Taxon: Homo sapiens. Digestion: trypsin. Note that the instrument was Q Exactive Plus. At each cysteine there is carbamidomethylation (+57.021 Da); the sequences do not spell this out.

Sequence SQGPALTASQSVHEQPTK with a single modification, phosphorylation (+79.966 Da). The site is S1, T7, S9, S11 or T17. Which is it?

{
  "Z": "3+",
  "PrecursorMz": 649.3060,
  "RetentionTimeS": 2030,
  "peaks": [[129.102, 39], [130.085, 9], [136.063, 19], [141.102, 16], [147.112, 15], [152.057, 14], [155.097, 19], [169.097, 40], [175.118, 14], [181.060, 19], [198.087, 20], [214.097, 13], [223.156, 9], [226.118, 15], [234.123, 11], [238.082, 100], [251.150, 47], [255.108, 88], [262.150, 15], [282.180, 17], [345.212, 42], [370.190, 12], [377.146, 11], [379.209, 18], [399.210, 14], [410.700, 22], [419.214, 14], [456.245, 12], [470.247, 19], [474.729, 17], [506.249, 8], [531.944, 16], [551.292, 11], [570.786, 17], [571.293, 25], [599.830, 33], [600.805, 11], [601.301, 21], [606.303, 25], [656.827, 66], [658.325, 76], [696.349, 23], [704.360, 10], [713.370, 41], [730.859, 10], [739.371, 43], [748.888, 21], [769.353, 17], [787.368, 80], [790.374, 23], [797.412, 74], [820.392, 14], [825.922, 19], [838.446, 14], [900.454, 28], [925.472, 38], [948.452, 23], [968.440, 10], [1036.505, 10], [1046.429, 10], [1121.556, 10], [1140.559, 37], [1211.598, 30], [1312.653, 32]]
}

It is on S1, making the peptide S[Phospho]QGPALTASQSVHEQPTK. The evidence from y12++ at 656.827, y13++ at 713.370 and y15++ at 797.412 fits S1 and not T7. y12++ at 656.827, y13++ at 713.370 and y15++ at 797.412: consistent with S1, not with S9. S1, not S11, is consistent with y12++ at 656.827, y13++ at 713.370 and y15++ at 797.412.

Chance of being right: 0.99
Peaks accounted for: 129.102: y1-H2O+ | 130.085: y1-NH3+ | 141.102: int PA-CO | 147.112: y1+ | 169.097: int PA | 198.087: b2-H3PO4+ | 226.118: int QP | 255.108: b3-H3PO4+ | 282.180: int PAL | 345.212: y3+ | 370.190: y6++ | 456.245: y4-NH3+ | 531.944: y15+++ | 570.786: y10++ | 606.303: y11++ | 656.827: y12++ | 704.360: y13-H2O++ | 713.370: y13++ | 739.371: y6+ | 748.888: y14++ | 797.412: y15++ | 825.922: y16++ | 838.446: y7+ | 925.472: y8+ | 1036.505: y9-NH3+ | 1140.559: y10+ | 1211.598: y11+ | 1312.653: y12+